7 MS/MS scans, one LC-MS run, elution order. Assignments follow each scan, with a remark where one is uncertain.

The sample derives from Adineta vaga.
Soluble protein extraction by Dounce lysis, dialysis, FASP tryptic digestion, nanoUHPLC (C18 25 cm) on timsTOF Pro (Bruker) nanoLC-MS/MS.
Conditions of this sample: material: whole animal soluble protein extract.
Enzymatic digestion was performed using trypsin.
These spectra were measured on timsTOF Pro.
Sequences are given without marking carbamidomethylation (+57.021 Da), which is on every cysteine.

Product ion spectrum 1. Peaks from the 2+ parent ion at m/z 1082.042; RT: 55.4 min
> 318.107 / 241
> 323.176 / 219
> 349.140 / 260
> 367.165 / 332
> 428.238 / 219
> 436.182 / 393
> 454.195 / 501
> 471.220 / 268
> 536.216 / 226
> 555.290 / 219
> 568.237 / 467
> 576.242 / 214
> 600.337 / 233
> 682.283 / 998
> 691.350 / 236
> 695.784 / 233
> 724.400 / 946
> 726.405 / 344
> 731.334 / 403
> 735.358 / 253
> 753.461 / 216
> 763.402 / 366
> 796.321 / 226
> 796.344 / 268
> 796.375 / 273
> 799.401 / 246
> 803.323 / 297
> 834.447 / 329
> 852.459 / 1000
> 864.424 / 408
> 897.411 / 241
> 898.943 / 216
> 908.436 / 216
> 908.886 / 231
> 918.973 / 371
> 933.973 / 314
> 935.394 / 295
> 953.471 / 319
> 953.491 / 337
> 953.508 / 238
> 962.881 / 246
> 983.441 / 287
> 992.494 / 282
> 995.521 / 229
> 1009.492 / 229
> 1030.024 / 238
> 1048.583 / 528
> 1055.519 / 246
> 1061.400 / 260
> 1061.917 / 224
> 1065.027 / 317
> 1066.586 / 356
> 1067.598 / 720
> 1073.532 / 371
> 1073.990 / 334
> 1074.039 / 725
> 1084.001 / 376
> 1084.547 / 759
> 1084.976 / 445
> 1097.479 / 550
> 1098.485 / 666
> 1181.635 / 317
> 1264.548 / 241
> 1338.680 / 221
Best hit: no confident match

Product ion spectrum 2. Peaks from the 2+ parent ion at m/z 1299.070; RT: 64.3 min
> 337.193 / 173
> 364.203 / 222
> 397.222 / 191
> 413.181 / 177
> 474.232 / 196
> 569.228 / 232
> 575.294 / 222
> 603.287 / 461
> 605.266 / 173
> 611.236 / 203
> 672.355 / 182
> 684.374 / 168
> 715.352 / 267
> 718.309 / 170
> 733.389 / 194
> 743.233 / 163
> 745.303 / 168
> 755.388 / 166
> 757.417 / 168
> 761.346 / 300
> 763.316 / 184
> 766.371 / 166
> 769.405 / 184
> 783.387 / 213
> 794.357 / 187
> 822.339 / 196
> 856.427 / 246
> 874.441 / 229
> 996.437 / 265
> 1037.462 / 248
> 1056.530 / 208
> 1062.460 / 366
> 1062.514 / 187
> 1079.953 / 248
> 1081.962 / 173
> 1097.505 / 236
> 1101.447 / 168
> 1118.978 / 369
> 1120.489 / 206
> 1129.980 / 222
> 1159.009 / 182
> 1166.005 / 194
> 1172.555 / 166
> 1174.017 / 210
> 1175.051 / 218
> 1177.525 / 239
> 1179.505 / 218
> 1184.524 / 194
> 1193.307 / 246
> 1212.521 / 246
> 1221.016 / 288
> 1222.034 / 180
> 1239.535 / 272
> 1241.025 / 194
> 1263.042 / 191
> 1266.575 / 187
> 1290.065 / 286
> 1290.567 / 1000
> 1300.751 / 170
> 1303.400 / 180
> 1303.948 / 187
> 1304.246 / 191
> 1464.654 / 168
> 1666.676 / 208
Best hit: unknown

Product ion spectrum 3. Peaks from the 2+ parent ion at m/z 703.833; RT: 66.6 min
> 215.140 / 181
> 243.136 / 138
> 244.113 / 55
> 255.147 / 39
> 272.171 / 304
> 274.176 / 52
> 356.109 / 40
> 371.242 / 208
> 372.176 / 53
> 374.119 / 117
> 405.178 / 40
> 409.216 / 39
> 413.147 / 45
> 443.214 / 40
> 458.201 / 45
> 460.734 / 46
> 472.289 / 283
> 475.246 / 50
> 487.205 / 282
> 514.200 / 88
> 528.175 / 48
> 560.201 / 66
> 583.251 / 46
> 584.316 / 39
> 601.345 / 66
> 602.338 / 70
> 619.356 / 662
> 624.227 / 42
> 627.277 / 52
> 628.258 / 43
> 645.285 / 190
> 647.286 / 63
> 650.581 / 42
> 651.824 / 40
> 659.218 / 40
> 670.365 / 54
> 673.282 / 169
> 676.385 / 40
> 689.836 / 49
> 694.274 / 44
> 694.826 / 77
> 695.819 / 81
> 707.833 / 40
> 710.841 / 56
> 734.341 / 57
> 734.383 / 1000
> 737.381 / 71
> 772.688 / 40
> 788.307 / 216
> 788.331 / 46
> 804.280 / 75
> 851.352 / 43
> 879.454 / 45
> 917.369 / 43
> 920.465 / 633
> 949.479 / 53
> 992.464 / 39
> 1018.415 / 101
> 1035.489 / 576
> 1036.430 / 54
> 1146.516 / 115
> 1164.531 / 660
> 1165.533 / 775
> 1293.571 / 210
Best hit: no reliable match

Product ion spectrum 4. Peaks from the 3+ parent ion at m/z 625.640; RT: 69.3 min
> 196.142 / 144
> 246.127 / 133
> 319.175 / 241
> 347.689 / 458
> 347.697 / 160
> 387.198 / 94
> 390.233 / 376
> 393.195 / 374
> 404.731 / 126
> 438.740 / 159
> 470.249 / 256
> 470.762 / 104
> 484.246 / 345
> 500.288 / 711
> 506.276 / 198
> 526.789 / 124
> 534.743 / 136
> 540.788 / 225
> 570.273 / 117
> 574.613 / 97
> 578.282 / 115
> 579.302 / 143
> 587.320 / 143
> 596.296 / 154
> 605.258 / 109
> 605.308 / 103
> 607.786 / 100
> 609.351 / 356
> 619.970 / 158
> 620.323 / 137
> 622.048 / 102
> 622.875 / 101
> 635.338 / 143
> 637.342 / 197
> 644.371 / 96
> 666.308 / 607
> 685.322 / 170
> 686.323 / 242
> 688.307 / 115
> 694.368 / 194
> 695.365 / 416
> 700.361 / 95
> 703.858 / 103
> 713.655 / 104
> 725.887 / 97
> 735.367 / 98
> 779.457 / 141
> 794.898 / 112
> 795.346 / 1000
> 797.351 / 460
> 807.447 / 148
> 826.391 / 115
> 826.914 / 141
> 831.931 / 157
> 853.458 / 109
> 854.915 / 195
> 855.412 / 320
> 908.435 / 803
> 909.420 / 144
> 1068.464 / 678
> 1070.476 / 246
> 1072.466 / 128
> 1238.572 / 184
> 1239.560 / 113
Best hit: not identified

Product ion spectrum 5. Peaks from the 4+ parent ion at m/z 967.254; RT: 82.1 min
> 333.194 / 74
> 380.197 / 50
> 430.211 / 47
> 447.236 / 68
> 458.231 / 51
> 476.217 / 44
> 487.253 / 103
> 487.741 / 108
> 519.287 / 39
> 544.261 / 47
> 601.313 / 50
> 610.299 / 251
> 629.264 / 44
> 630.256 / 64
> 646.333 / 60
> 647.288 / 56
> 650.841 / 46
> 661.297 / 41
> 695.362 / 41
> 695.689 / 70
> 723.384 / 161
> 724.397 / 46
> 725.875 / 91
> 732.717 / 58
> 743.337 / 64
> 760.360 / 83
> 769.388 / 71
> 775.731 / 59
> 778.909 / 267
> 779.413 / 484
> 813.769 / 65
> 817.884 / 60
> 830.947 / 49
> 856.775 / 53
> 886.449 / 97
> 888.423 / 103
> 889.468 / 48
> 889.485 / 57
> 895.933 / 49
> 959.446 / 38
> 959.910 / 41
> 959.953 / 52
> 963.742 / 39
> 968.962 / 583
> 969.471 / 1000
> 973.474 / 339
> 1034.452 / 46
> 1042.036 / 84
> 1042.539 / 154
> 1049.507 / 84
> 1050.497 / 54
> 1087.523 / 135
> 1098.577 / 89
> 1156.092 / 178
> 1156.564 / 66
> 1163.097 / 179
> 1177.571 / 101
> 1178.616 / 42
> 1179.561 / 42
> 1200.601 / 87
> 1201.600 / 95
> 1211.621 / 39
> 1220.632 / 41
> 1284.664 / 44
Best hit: LPTRPISLEDRYDPPANFLEIEVLNPETHGFASK
Match confidence: fairly confident
Other possibilities: none close
Modified residues: none
Elemental formula: C175H269N45O54
Bond coverage: 9 of 33
Stretches of unproven order: L1-D13, P14-F18, I21-V23, P26-T28, H29-A32, S33-K34
Interpreted peaks:
> 333.194 / 74 = ?
> 380.197 / 50 = ?
> 430.211 / 47 = int. PANF
> 447.236 / 68 = ?
> 458.231 / 51 = ?
> 476.217 / 44 = ?
> 487.253 / 103 = ?
> 487.741 / 108 = ?
> 519.287 / 39 = ?
> 544.261 / 47 = y10++
> 601.313 / 50 = ?
> 610.299 / 251 = ?
> 629.264 / 44 = ?
> 630.256 / 64 = ?
> 646.333 / 60 = y6
> 647.288 / 56 = ?
> 650.841 / 46 = ?
> 661.297 / 41 = ?
> 695.362 / 41 = ?
> 695.689 / 70 = ?
> 723.384 / 161 = ?
> 724.397 / 46 = ?
> 725.875 / 91 = ?
> 732.717 / 58 = b19+++
> 743.337 / 64 = ?
> 760.360 / 83 = ?
> 769.388 / 71 = ?
> 775.731 / 59 = b20+++
> 778.909 / 267 = b13++
> 779.413 / 484 = b13++ isotope
> 813.769 / 65 = ?
> 817.884 / 60 = ?
> 830.947 / 49 = ?
> 856.775 / 53 = ?
> 886.449 / 97 = ?
> 888.423 / 103 = ?
> 889.468 / 48 = b23+++
> 889.485 / 57 = ?
> 895.933 / 49 = ?
> 959.446 / 38 = ?
> 959.910 / 41 = ?
> 959.953 / 52 = ?
> 963.742 / 39 = ?
> 968.962 / 583 = ?
> 969.471 / 1000 = ?
> 973.474 / 339 = y9
> 1034.452 / 46 = ?
> 1042.036 / 84 = b18++
> 1042.539 / 154 = b18++ isotope
> 1049.507 / 84 = ?
> 1050.497 / 54 = ?
> 1087.523 / 135 = y10
> 1098.577 / 89 = b19++
> 1156.092 / 178 = ?
> 1156.564 / 66 = ?
> 1163.097 / 179 = b20++
> 1177.571 / 101 = ?
> 1178.616 / 42 = ?
> 1179.561 / 42 = ?
> 1200.601 / 87 = y11
> 1201.600 / 95 = y11 isotope
> 1211.621 / 39 = b32+++
> 1220.632 / 41 = ?
> 1284.664 / 44 = ?

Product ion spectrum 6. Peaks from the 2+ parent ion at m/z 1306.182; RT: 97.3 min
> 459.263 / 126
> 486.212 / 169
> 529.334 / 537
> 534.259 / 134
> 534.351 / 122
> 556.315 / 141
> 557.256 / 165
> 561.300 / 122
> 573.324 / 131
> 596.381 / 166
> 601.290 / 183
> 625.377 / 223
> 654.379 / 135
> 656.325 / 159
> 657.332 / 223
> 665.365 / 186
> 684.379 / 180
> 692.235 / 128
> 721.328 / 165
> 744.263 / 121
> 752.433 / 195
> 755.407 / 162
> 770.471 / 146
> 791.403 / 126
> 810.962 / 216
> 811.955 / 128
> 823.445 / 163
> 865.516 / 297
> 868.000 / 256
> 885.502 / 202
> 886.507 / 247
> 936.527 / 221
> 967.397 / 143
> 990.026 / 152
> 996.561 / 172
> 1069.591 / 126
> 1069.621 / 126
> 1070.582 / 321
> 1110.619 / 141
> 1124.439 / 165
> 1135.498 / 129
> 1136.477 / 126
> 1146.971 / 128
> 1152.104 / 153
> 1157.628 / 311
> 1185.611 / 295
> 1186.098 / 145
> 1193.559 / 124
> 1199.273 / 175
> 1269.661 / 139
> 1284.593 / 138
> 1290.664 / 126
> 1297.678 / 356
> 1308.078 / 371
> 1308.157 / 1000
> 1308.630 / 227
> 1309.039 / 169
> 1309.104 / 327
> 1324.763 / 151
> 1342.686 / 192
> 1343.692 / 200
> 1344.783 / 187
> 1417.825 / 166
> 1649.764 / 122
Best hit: QLPVISNIMSWWSPSPTASPLATK
Match confidence: tentative
Other possibilities: none close
Interpreted peaks:
> 459.263 / 126 = ?
> 486.212 / 169 = ?
> 529.334 / 537 = y5
> 534.259 / 134 = ?
> 534.351 / 122 = ?
> 556.315 / 141 = ?
> 557.256 / 165 = ?
> 561.300 / 122 = ?
> 573.324 / 131 = ?
> 596.381 / 166 = ?
> 601.290 / 183 = ?
> 625.377 / 223 = ?
> 654.379 / 135 = ?
> 656.325 / 159 = ?
> 657.332 / 223 = ?
> 665.365 / 186 = ?
> 684.379 / 180 = ?
> 692.235 / 128 = ?
> 721.328 / 165 = ?
> 744.263 / 121 = ?
> 752.433 / 195 = b7
> 755.407 / 162 = ?
> 770.471 / 146 = ?
> 791.403 / 126 = ?
> 810.962 / 216 = ?
> 811.955 / 128 = ?
> 823.445 / 163 = ?
> 865.516 / 297 = b8
> 868.000 / 256 = ?
> 885.502 / 202 = y9
> 886.507 / 247 = ?
> 936.527 / 221 = ?
> 967.397 / 143 = ?
> 990.026 / 152 = ?
> 996.561 / 172 = b9
> 1069.591 / 126 = y11
> 1069.621 / 126 = ?
> 1070.582 / 321 = ?
> 1110.619 / 141 = ?
> 1124.439 / 165 = ?
> 1135.498 / 129 = ?
> 1136.477 / 126 = ?
> 1146.971 / 128 = ?
> 1152.104 / 153 = ?
> 1157.628 / 311 = ?
> 1185.611 / 295 = y22++
> 1186.098 / 145 = ?
> 1193.559 / 124 = ?
> 1199.273 / 175 = ?
> 1269.661 / 139 = b11
> 1284.593 / 138 = ?
> 1290.664 / 126 = ?
> 1297.678 / 356 = precursor-NH3++
> 1308.078 / 371 = ?
> 1308.157 / 1000 = ?
> 1308.630 / 227 = ?
> 1309.039 / 169 = ?
> 1309.104 / 327 = ?
> 1324.763 / 151 = ?
> 1342.686 / 192 = y13
> 1343.692 / 200 = y13 isotope
> 1344.783 / 187 = ?
> 1417.825 / 166 = ?
> 1649.764 / 122 = ?

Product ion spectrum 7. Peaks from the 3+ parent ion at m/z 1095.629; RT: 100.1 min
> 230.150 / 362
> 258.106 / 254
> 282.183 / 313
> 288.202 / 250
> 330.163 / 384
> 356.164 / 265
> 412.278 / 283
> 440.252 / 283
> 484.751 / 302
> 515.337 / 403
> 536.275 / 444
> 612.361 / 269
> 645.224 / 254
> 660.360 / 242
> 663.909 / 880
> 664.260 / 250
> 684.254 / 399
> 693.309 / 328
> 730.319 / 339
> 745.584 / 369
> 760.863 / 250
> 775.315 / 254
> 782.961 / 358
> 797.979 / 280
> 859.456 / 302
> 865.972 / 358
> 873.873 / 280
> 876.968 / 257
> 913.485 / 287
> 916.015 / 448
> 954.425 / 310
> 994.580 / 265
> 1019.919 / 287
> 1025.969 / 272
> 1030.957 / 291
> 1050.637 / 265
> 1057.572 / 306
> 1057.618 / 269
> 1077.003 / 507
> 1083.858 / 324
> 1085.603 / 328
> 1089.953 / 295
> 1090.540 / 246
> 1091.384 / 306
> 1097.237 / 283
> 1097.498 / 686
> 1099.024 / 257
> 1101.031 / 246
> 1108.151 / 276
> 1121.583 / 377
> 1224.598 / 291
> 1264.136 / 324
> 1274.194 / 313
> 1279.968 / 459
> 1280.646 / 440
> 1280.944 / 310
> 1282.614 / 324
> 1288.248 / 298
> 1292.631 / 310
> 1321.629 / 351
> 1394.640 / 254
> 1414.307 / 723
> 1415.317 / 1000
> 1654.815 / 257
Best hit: unidentified